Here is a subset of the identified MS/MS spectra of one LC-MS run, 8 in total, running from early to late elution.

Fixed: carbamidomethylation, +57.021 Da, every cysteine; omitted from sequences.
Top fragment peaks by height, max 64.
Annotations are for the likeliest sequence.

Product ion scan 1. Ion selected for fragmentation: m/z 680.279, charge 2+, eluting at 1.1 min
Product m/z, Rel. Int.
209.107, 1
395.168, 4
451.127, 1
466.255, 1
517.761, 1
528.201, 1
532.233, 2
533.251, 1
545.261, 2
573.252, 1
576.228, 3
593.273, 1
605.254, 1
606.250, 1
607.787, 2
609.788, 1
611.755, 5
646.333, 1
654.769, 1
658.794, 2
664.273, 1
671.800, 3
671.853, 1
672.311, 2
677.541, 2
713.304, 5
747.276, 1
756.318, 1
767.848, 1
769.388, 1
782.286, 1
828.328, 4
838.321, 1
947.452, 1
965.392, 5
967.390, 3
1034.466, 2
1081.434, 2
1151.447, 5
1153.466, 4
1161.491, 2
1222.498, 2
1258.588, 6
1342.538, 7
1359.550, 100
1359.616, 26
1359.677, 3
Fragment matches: 713.304: y6, 828.328: y7 +D, 965.392: y8 +H, 1151.447: y10 +AD, 576.228: y10(2+), 1222.498: y11 +A, 611.755: y11(2+), 209.107: b2 +HA, 395.168: b4 +AD, 532.233: b5 +H, 1359.550: parent
Best candidate: HAADHDTYGCGR (probable, 90%)
Measured neutral mass: 1358.543 Da
Residues the ladder does not order: A3-D4, T7-R12

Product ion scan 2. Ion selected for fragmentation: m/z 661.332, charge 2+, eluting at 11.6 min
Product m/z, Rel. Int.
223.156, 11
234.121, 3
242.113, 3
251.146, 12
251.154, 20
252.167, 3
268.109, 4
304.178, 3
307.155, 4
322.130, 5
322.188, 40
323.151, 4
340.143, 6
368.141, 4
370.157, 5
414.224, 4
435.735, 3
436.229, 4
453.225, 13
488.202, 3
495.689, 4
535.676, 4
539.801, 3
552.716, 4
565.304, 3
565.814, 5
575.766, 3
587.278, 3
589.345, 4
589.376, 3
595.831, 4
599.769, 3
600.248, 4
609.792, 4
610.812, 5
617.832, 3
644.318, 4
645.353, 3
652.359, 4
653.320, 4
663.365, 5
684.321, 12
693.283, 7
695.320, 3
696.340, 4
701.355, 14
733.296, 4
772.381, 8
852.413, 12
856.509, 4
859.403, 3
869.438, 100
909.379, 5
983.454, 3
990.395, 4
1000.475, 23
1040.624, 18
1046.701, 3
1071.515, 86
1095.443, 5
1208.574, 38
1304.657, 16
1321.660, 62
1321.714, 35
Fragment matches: 701.355: y5, 772.381: y6 +A, 869.438: y7 +P, 1071.515: y9 +AM, 1208.574: y10 +H, 251.154: b2 +LH, 322.188: b3 +A, 453.225: b4 +M, 1000.475: b9, 684.321: y5-NH3, 852.413: y7-NH3, 304.178: b3-H2O, 983.454: b9-NH3, 223.156: a2, 1321.660: parent, 340.143: internal-HAM
Best candidate: LHAMPAHNQFR (secure, 99%)
Measured neutral mass: 1320.649 Da
Residues the ladder does not order: H7-Q9, F10-R11

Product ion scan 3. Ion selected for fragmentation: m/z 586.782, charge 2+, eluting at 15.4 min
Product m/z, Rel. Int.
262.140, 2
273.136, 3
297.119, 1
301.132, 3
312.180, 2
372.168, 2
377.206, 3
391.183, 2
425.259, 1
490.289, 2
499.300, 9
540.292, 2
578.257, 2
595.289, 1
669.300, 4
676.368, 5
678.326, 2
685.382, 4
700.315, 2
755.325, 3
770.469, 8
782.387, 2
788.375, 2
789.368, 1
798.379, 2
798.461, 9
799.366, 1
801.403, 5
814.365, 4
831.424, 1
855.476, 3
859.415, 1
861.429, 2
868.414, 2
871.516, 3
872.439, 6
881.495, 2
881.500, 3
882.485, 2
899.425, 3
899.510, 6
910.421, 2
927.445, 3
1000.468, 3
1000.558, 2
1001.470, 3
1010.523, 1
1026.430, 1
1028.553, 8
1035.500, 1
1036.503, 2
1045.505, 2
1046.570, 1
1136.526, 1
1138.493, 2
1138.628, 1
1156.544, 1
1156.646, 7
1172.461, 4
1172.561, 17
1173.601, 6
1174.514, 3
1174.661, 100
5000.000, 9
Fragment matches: 262.140: y2 +DK, 391.183: y3 +E, 801.403: y7, 872.439: y8 +A, 1035.500: y9 +Y, 301.132: b2 +HY, 372.168: b3 +A, 669.300: b6 +PEA, 782.387: b7 +L, 273.136: a2, 1172.561: parent
Best candidate: HYAPEALEDK (probable, 90%)
Measured neutral mass: 1171.549 Da
Residues the ladder does not order: P4-A6, D9-K10

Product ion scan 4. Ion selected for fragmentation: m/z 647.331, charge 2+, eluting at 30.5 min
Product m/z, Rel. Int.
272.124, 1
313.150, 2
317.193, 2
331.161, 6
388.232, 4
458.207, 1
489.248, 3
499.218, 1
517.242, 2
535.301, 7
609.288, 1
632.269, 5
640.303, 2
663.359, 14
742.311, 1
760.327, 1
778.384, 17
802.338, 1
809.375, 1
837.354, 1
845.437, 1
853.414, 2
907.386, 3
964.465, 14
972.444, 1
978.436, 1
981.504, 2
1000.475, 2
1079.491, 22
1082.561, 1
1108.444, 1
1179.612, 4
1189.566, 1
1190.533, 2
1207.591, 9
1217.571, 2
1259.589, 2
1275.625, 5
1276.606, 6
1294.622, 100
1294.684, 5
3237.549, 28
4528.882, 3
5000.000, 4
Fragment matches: 853.414: y7, 981.504: y8 +K, 1082.561: y9 +T, 1179.612: y10 +P, 313.150: b3 +NPT, 802.338: b7, 1000.475: b9 +VV, 964.465: y8-NH3
Best candidate: NPTKDDMVVFK (probable, 90%)
Measured neutral mass: 1292.647 Da
Residues the ladder does not order: D5-M7, F10-K11

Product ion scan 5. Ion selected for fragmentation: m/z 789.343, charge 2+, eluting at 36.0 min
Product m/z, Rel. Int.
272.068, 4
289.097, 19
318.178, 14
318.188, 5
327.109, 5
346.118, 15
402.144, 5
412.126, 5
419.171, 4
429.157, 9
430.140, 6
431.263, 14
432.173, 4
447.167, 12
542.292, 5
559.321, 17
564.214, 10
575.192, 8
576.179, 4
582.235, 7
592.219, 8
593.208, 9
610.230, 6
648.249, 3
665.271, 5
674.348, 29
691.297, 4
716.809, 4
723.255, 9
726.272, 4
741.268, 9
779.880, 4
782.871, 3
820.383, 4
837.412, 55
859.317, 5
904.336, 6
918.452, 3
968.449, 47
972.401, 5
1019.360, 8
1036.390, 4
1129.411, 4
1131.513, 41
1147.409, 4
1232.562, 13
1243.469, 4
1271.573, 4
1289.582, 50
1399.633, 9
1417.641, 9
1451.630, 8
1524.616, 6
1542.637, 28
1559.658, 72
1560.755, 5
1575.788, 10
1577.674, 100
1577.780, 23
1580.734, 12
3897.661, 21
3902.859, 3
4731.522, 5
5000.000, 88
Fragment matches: 318.178: y3 +GNK, 431.263: y4 +L, 559.321: y5 +Q, 674.348: y6 +D, 837.412: y7 +Y, 968.449: y8 +M, 1131.513: y9 +Y, 1232.562: y10 +T, 1289.582: y11 +G, 1417.641: y12 +Q, 289.097: b2 +CQ, 346.118: b3 +G, 447.167: b4 +T, 610.230: b5 +Y, 741.268: b6 +M, 904.336: b7 +Y, 1019.360: b8 +D, 1147.409: b9 +Q, 542.292: y5-NH3, 820.383: y7-NH3, 1271.573: y11-H2O, 1399.633: y12-H2O, 272.068: b2-NH3, 429.157: b4-H2O, 430.140: b4-NH3, 592.219: b5-H2O, 593.208: b5-NH3, 723.255: b6-H2O, 1129.411: b9-H2O, 1243.469: b10-NH3, 419.171: a4, 582.235: a5, 1577.674: parent
Best candidate: CQGTYMYDQLGNK (secure, 99%)
Measured neutral mass: 1576.671 Da
Residues the ladder does not order: G11-K13

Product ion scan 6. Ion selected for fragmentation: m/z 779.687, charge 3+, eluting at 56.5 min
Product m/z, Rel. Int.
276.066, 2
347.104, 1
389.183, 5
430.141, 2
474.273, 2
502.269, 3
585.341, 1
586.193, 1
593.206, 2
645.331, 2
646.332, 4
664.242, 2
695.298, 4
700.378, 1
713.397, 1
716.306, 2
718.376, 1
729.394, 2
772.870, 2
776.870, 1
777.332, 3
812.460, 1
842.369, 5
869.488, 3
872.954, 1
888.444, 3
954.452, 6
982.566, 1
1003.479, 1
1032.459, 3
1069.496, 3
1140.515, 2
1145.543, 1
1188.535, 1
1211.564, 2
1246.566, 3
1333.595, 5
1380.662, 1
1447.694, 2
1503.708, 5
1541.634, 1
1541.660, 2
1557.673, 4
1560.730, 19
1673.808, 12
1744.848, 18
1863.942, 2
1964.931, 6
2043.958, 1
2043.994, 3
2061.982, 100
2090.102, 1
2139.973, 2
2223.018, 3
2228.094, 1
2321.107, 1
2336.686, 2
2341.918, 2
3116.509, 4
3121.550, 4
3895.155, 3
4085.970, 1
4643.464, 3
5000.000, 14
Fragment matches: 645.331: y4, 888.444: y6 +KD, 1003.479: y7 +D, 1246.566: y10 +GGE, 1333.595: y11 +S, 1503.708: y13 +GL, 1560.730: y14 +G, 1673.808: y15 +I, 1744.848: y16 +A, 954.452: y17(2+) +Y, 1964.931: y18 +G, 2061.982: y19 +P, 276.066: b2 +DC, 430.141: b4 +PG, 593.206: b5 +Y, 664.242: b6 +A, 777.332: b7 +I, 389.183: internal-PGYA, 502.269: internal-PGYAI
Best candidate: DCPGYAIGGLSGGEDKDHFWR (secure, 99%)
Measured neutral mass: 2336.039 Da
Residues the ladder does not order: D1-C2, G9-L10, G12-E14, K16-D17, H18-R21

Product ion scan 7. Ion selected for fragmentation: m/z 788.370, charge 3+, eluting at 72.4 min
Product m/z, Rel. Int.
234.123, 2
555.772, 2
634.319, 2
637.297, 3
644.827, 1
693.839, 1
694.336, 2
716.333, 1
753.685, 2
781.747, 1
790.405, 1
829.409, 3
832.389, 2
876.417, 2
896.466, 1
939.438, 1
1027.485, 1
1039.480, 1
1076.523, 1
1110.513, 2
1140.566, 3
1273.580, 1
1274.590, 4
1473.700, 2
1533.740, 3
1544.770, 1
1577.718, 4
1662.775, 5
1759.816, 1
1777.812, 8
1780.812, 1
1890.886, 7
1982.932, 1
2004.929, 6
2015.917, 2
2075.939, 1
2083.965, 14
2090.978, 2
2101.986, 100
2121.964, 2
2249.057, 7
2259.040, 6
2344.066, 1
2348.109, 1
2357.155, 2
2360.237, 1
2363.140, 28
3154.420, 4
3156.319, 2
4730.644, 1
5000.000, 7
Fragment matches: 876.417: y7, 1039.480: y8 +Y, 1110.513: y9 +A, 1273.580: y10 +Y, 637.297: y10(2+), 693.839: y11(2+) +I, 1533.740: y12 +F, 1662.775: y13 +E, 1777.812: y14 +D, 1890.886: y15 +L, 2004.929: y16 +N, 2101.986: y17 +P, 2249.057: y18 +F, 2083.965: y17-H2O, 234.123: a2
Best candidate: NFPNLDEFIYAYNHQANHR (secure, 98%)
Measured neutral mass: 2362.088 Da
Residues the ladder does not order: N13-R19

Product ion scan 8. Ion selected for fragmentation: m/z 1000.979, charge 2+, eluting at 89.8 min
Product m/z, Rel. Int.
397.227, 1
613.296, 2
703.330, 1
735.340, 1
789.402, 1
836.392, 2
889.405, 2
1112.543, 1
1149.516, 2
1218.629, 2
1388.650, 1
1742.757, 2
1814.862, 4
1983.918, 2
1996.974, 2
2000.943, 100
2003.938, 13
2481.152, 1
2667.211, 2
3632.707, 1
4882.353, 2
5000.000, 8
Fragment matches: 735.340: y6, 836.392: y7 +T, 1112.543: y9 +IY, 1388.650: y11 +FE, 1814.862: y15, 397.227: b3 +WPI, 613.296: b5 +DT, 889.405: b7 +FE, 2000.943: parent
Best candidate: WPIDTFEIYTTCLADR (probable, 90%)
Measured neutral mass: 1999.943 Da
Residues the ladder does not order: P2-I3, D4-T5, F6-E7, I8-Y9, T11-R16

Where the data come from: The sample material stems from Adineta vaga. The protease here was trypsin. The measurements were made on timsTOF Pro.